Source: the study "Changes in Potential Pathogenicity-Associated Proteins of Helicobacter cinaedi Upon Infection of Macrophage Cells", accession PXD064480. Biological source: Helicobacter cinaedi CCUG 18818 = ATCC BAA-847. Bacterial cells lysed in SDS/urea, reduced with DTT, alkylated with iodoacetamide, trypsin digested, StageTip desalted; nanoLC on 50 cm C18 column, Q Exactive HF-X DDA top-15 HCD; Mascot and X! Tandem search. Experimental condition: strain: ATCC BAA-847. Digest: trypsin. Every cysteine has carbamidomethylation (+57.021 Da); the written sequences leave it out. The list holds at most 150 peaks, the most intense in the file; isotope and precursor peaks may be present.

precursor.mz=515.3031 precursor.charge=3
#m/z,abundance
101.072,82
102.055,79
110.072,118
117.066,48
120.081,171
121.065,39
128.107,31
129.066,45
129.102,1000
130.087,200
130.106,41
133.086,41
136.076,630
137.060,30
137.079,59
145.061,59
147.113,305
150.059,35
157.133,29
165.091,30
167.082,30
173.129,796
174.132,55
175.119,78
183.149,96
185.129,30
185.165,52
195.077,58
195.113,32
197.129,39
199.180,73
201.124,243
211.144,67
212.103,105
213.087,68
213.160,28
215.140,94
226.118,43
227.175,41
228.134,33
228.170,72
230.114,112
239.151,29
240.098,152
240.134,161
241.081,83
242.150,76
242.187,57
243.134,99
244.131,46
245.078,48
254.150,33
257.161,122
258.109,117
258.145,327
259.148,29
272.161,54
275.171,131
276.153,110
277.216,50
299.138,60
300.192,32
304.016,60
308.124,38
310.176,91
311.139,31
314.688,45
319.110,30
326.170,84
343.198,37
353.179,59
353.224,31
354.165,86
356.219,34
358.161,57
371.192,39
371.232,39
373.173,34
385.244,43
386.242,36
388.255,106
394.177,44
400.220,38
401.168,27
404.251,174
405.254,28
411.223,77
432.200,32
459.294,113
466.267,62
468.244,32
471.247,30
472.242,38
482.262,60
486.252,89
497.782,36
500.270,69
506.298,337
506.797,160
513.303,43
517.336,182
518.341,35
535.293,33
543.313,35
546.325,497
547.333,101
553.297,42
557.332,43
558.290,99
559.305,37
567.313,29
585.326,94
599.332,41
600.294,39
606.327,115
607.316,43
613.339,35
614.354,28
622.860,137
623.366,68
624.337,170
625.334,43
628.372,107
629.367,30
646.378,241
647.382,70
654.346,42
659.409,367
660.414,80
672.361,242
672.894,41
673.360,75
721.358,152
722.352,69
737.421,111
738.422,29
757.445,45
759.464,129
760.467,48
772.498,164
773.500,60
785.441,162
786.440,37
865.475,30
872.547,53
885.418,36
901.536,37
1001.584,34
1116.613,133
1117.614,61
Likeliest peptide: SIVKDELLEIKEK (firm, 99%)
Mods: none; Calculated monoisotopic mass: 1542.8869 Da; Mass error: +0.4 ppm; Intensity explained: 41%; Cleavages seen: 11 of 12; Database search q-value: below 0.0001; Protein: DNA gyrase subunit A (gyrA, A0ABN0BA72); Measured neutral mass: 1542.887 Da
Peak labels: imm. E (102.055), y1-H2O (129.102), y1-NH3 (130.087), y1-H2O 13C (130.106), y1 (147.113), a2 (173.129), a2 13C (174.132), b2 (201.124), y2-H2O (258.145), y2-H2O 13C (259.148), b5++ (272.161), y2 (276.153), b3 (300.192), y5-H2O++ (314.688), VKD internal (343.198), ELL internal (356.219), DEL internal (358.161), y6-H2O++ (371.232), KDE internal (373.173), y3-H2O (386.242), y3 (404.251), y3 13C (405.254), DELL internal (471.247), VKDE internal (472.242), EIKE internal (500.270), y4 (517.336), y4 13C (518.341), b5 (543.313), y10++ (622.860), y10++ 13C (623.366), y5-H2O (628.372), y5 (646.378), y5 13C (647.382), b6-H2O (654.346), b6 (672.361), b6 13C (673.360), a7 (757.445), y6 (759.464), y6 13C (760.467), b7 (785.441), b7 13C (786.440), y7 (872.547), y8 (1001.584), y9 (1116.613), y9 13C (1117.614)